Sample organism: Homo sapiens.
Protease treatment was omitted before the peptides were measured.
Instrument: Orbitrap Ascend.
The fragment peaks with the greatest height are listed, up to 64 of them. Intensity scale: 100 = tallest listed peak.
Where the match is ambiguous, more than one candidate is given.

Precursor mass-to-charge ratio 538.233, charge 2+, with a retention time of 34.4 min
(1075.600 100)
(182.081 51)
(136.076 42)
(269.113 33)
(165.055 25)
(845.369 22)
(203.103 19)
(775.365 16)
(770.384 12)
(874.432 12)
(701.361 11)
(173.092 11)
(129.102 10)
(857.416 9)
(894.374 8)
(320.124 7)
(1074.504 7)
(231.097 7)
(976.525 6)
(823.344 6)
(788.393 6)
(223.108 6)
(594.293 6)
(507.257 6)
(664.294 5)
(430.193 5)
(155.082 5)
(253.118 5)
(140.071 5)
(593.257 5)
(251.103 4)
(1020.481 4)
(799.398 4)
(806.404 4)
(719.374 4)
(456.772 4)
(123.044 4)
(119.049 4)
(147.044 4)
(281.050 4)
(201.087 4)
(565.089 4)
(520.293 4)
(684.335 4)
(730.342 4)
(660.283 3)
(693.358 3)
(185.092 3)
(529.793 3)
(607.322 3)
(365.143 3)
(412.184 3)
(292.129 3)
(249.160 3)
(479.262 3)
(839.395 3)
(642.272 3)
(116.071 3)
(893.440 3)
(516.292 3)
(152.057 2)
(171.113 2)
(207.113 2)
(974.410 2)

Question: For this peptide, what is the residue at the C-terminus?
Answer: Tyrosine, Y.

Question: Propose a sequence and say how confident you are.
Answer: TEDDKAYAY
ID confidence: confident

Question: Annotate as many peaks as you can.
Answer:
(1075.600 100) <?>
(182.081 51) <y1>
(136.076 42) <immonium Y>
(269.113 33) <?>
(165.055 25) <?>
(845.369 22) <y7>
(203.103 19) <a2>
(775.365 16) <?>
(770.384 12) <?>
(874.432 12) <?>
(701.361 11) <?>
(173.092 11) <?>
(129.102 10) <?>
(857.416 9) <?>
(894.374 8) <?>
(320.124 7) <?>
(1074.504 7) <?>
(231.097 7) <b2>
(976.525 6) <?>
(823.344 6) <b7>
(788.393 6) <?>
(223.108 6) <?>
(594.293 6) <?>
(507.257 6) <?>
(664.294 5) <?>
(430.193 5) <internal DDKA>
(155.082 5) <?>
(253.118 5) <y2>
(140.071 5) <?>
(593.257 5) <?>
(251.103 4) <?>
(1020.481 4) <?>
(799.398 4) <?>
(806.404 4) <?>
(719.374 4) <?>
(456.772 4) <?>
(123.044 4) <?>
(119.049 4) <?>
(147.044 4) <?>
(281.050 4) <?>
(201.087 4) <?>
(565.089 4) <?>
(520.293 4) <?>
(684.335 4) <?>
(730.342 4) <y6>
(660.283 3) <b6>
(693.358 3) <?>
(185.092 3) <?>
(529.793 3) <?>
(607.322 3) <?>
(365.143 3) <?>
(412.184 3) <?>
(292.129 3) <?>
(249.160 3) <?>
(479.262 3) <?>
(839.395 3) <?>
(642.272 3) <b6-H2O>
(116.071 3) <?>
(893.440 3) <?>
(516.292 3) <?>
(152.057 2) <?>
(171.113 2) <?>
(207.113 2) <?>
(974.410 2) <y8>
Probably mixed in: EAVKQYSSY/2 at m/z 537.76, with b2 201.09, y2 269.11, b6 719.37, y6 775.37, b7 806.40, y7 874.43, b8 893.44